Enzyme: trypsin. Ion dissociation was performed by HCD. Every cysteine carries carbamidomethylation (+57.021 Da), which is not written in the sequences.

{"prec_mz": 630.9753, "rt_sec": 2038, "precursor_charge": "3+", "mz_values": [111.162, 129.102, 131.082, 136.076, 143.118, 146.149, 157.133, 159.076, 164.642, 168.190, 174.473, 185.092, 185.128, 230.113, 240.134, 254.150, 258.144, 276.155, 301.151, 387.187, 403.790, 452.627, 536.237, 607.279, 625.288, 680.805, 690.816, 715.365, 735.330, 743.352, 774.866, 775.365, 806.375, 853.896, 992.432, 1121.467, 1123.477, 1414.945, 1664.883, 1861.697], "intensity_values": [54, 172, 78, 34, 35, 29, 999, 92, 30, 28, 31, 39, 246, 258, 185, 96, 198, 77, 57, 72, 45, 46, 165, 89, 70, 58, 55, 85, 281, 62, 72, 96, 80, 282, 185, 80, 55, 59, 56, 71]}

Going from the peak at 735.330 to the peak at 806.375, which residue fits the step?
Gap: 71.045 | Match: alanine (A) | Residue mass: 71.037

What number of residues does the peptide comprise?
Residue count: 19.

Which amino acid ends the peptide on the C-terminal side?
That is lysine (K).

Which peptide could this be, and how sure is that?
AISAAVEKEGEAGAAMEEK, probability 99%

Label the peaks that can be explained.
a2 at 157.133, y17^2 at 853.896, y7 at 735.330, SAA internal at 230.113, b2 at 185.128, y2-H2O at 258.144, y10 at 992.432, y1-H2O at 129.102, y4 at 536.237, y15^2 iso1 at 775.365, b3-H2O at 254.150, SA internal at 159.076, y5 at 607.279, y8 at 806.375, y11 at 1121.467, SA-CO internal at 131.082, y2 at 276.155, y3-H2O at 387.187, y15^2 at 774.866, y12^2 at 625.288, y13-H2O^2 at 680.805

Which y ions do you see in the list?
y2, y4, y5, y7, y8, y10, y11, y12, y15 and y17.